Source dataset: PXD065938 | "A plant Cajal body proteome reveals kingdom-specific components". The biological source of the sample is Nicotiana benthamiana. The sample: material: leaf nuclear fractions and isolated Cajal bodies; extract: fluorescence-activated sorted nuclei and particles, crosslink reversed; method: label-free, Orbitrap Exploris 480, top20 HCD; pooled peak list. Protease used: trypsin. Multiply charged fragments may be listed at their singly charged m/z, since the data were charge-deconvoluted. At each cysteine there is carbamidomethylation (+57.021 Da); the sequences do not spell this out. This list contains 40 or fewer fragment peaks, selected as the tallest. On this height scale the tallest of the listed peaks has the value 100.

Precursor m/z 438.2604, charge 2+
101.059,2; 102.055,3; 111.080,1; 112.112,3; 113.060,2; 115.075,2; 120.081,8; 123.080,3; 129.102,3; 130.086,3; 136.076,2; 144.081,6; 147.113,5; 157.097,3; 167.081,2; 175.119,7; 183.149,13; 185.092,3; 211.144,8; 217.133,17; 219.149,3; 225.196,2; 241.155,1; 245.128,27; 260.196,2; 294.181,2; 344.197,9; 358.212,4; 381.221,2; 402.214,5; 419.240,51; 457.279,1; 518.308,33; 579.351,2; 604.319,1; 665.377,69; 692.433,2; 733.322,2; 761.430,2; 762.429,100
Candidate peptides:
1. LPFVPFR (confidence 95%)
Molecular formula: C45H66N10O8
Share of listed intensity explained: 85%
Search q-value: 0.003
Neutral mass: 874.506 Da
Explained peaks: Imm-F 120.081, y1 175.119, a2 183.149, b2 211.144, int. PF-28 217.133, int. PF 245.128, int. PFV 344.197, b3 358.212, y3-17 402.214, y3 419.240, b4 457.279, y4 518.308, y5 665.377, y6 762.429